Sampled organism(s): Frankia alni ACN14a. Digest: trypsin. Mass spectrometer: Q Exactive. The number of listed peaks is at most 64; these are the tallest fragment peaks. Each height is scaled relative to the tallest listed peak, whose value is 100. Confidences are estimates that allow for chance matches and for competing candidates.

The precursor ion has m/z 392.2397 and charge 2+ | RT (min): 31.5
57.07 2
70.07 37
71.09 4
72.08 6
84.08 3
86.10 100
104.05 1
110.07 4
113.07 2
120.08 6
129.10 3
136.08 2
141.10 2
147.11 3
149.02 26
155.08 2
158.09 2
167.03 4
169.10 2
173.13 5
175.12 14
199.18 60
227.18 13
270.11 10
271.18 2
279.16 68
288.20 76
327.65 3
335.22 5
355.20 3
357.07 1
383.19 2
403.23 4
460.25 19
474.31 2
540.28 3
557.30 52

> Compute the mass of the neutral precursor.
In daltons, 782.465, from (m/z − 1.00728) × 2.

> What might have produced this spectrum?
1. ILPGDIR, probability 0.99

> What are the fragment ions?
Imm-P at 70.07, Imm-L/I at 86.10, int(PG) at 155.08, y1-NH3 at 158.09, y1 at 175.12, a2 at 199.18, b2 at 227.18, int(PGD) at 270.11, y2-NH3 at 271.18, y5++ at 279.16, y2 at 288.20, int(LPGD) at 383.19, y3 at 403.23, y4 at 460.25, y5-NH3 at 540.28, y5 at 557.30

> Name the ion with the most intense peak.
The ion at m/z 86.10 is Imm-L/I, corresponding to the immonium ion of leucine or isoleucine.

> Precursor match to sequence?
theoretical_mz=392.2398; error=-0.2 ppm.

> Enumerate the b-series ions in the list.
b2.